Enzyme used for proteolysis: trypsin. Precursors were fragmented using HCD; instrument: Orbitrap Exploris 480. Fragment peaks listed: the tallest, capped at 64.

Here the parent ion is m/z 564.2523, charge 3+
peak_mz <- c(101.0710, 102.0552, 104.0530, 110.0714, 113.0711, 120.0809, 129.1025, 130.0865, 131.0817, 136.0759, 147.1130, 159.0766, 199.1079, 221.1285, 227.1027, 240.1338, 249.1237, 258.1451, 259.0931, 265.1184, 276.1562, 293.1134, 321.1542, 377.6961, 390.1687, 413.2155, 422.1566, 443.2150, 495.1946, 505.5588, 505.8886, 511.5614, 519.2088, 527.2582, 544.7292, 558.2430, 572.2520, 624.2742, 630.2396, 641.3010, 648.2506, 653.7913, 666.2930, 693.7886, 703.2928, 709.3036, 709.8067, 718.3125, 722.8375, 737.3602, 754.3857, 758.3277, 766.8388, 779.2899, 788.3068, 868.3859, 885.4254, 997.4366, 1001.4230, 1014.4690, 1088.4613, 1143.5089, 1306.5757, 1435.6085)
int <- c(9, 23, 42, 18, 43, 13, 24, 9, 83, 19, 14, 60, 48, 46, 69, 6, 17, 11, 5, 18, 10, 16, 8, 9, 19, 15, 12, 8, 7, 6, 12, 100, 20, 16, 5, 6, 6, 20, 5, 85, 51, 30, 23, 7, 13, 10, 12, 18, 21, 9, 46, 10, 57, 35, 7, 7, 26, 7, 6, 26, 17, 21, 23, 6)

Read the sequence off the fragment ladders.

Precursor m/z = 564.2523, charge = 3+, neutral mass = 1689.735 Da.

y series | from C-terminus | start H2O + H+ (19.018):
y1 147.1130: +128.0952 = K
y2 276.1562: +129.0432 = E
y3 413.2155: +137.0593 = H
y4 527.2582: +114.0427 = N
y5 641.3010: +114.0428 = N
y6 754.3857: +113.0847 = L/I
y7 885.4254: +131.0397 = M
y8 1014.4690: +129.0436 = E
y9 1143.5089: +129.0399 = E
y10 1306.5757: +163.0668 = Y
y11 1435.6085: +129.0328 = E
Remaining mass between the last y ion and MH+: 255.13 = a gap of unknown composition

What the steps support is <255.13>EYEEMLNNHEK; they leave the rest open. I and L are not distinguished.

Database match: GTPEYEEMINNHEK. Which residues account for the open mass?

- GTP: calculated 255.122, observed 255.13
The whole peptide comes to 1689.730 Da, against 1689.735 measured.

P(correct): 99%
Fragment ions: 102.06 Imm-E, 104.05 Imm-M, 110.07 Imm-H, 129.10 y1-H2O, 130.09 y1-NH3, 131.08 a2, 136.08 Imm-Y, 147.11 y1, 159.08 b2, 199.11 int. TP, 227.10 int. PE, 258.15 y2-H2O, 259.09 int. EE, 265.12 int. EY-CO, 276.16 y2, 293.11 int. EY, 321.15 y5 2+, 377.70 y6 2+, 390.17 int. PEY, 413.22 y3, 422.16 int. EYE, 443.22 y7 2+, 495.19 int. NNHE, 511.56 y12 3+, 519.21 int. PEYE, 527.26 y4, 558.24 precursor-H2O 3+, 624.27 y5-NH3, 641.30 y5, 648.25 int. PEYEE, 653.79 y10 2+, 709.30 y11-H2O 2+, 709.81 y11-H2O 2+ iso1, 718.31 y11 2+, 737.36 y6-NH3, 754.39 y6, 758.33 y12-NH3 2+, 766.84 y12 2+, 779.29 int. PEYEEM, 788.31 b7-H2O, 885.43 y7, 997.44 y8-NH3, 1014.47 y8, 1143.51 y9, 1306.58 y10, 1435.61 y11